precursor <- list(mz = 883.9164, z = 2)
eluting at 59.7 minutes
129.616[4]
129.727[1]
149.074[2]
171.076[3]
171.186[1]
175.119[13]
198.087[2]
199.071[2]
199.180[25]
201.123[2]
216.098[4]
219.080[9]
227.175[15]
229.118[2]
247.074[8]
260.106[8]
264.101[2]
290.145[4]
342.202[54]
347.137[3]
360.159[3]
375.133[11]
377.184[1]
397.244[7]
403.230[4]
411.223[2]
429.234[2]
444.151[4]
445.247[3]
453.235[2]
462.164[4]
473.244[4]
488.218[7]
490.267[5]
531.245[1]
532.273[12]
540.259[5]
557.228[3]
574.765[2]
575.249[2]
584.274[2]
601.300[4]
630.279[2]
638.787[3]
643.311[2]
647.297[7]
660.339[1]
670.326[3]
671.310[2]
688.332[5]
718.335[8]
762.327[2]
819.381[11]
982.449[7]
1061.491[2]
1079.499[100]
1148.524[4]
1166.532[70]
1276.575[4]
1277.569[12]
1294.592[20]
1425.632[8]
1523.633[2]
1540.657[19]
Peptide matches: {"LLDMQSPYTADEIDR": 0.99}
Modified residues: none
Formula: C75H119N19O28S
Calculated mass: 1765.8193 Da
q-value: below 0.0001
Precursor neutral mass: 1765.818 Da
Residues whose order the peaks leave open: none
Interpreted peaks:
175.119	y1
290.145	y2
403.230	y3
532.273	y4
647.297	y5
718.335	y6
819.381	y7
982.449	y8
1079.499	y9
540.259	y9++
1166.532	y10
1294.592	y11
1425.632	y12
1540.657	y13
227.175	b2
342.202	b3
473.244	b4
601.300	b5
688.332	b6
1061.491	y9-H2O
531.245	y9-H2O++
1148.524	y10-H2O
574.765	y10-H2O++
1276.575	y11-H2O
1277.569	y11-NH3
638.787	y11-H2O++
1523.633	y13-NH3
762.327	y13-NH3++
584.274	b5-NH3
670.326	b6-H2O
671.310	b6-NH3
199.180	a2
445.247	a4
660.339	a6
198.087	internal QS-H2O
201.123	internal LD-CO
216.098	internal QS
219.080	internal DM-CO
229.118	internal LD
247.074	internal DM
260.106	internal MQ
347.137	internal MQS
360.159	internal LDM
375.133	internal DMQ
462.164	internal DMQS
488.218	internal LDMQ

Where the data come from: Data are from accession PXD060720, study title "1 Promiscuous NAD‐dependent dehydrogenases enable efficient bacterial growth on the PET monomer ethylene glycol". The analysed material came from Paracoccus denitrificans SD1. Experimental condition: material: cells. Proteins were cut into peptides with trypsin. The fragmentation method was HCD, and the measurements were made on Orbitrap Exploris 480.